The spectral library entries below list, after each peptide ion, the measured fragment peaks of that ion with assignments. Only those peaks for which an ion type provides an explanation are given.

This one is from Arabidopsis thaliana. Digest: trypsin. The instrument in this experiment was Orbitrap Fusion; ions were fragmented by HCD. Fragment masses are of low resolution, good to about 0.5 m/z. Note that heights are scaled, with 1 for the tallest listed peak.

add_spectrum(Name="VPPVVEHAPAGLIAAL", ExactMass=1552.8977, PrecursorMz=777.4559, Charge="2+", mz=[203.10, 274.09, 294.18, 393.24, 527.80, 584.82, 640.95, 725.49, 730.38, 758.41, 829.53, 830.51, 997.57, 1054.60, 1055.65, 1167.66, 1168.58, 1280.74, 1281.62, 1351.61, 1357.94, 1358.86], ab=[0.249, 0.173, 0.205, 0.161, 0.341, 0.825, 0.417, 0.123, 0.289, 0.159, 0.585, 0.398, 0.165, 0.260, 0.195, 1.000, 0.573, 0.202, 0.108, 0.117, 0.411, 0.267], assignment=["y2", "y3", "b3", "b4", "b11++", "b12++", "b13++", "y8", "a7", "b7", "b8", "b8 M+1", "b10", "b11", "b11 M+1", "b12", "b12 M+1", "b13", "b13 M+1", "b14", "y14", "y14 M+1"])
Reliability: 99%

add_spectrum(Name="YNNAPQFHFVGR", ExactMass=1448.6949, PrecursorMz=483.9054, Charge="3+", mz=[232.08, 278.15, 331.10, 381.98, 445.65, 494.23, 529.72, 587.17, 615.30, 762.39, 890.44, 891.39, 987.43, 988.52], ab=[0.144, 0.221, 0.292, 0.141, 0.088, 1.000, 0.283, 0.137, 0.589, 0.602, 0.363, 0.200, 0.961, 0.236], assignment=["y2", "b2", "y3", "y6++", "y7++", "y8++", "y9++", "y10++", "y5", "y6", "y7", "y7 M+1", "y8", "y8 M+1"])
Reliability: 99%